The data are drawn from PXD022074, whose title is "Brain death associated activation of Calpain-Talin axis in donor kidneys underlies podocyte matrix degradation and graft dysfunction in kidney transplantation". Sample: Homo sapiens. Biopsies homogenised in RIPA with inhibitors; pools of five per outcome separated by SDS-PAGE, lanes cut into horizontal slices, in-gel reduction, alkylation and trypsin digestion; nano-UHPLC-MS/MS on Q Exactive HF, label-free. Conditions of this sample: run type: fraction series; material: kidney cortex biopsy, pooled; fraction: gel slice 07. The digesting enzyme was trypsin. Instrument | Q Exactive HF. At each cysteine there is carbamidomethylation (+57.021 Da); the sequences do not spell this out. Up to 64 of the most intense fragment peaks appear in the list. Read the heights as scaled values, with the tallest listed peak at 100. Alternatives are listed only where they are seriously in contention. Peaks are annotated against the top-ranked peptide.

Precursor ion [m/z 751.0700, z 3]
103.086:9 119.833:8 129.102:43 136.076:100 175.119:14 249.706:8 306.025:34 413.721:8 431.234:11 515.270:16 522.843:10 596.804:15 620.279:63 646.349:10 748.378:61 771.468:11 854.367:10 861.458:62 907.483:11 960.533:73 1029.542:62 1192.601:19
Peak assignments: 136.076 (Imm-Y); 175.119 (y1); 431.234 (y7++); 515.270 (b8++); 596.804 (b9++); 620.279 (y5); 646.349 (b10++); 748.378 (y6); 861.458 (y7); 960.533 (y8); 1029.542 (b8); 1192.601 (b9)
Top hit: QLRPLYEEYVVLKNEMAR 0.90
Modifications: none
Monoisotopic mass: 2250.1831 Da
Intensity explained: 77%
Bond coverage: 7 of 17
Protein: Angiotensin-converting enzyme 2 (ACE2, Q9BYF1)
Residues: 175-192
Neutral mass: 2250.188 Da